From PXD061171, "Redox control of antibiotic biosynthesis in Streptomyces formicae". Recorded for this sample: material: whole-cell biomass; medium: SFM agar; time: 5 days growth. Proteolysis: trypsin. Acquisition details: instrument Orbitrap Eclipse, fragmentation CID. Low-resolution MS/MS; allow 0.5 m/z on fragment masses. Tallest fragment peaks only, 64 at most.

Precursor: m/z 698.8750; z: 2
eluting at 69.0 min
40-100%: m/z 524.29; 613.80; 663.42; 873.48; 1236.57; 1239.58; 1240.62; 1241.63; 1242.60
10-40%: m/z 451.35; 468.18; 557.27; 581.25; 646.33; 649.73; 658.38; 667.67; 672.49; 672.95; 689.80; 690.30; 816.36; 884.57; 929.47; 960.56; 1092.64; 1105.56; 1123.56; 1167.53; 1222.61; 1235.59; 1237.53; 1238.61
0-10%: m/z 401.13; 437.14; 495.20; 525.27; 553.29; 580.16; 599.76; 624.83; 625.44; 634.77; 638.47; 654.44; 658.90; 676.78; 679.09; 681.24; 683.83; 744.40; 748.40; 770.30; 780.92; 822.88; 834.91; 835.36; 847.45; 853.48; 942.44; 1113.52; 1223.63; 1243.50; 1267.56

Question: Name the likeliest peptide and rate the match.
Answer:
- [TMTpro]-YLYESYVR - 99%

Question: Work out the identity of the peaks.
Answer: 437.14: y3 | 524.29: y4 | 816.36: y6 | 929.47: y7 | 468.18: b1 | 581.25: b2 | 744.40: b3 | 873.48: b4 | 960.56: b5 | 1123.56: b6 | 1222.61: b7 | 942.44: b5-H2O | 1105.56: b6-H2O | 553.29: a2 | 689.80: prec-H2O^2 | 525.27: y4 isotope | 1223.63: b7 isotope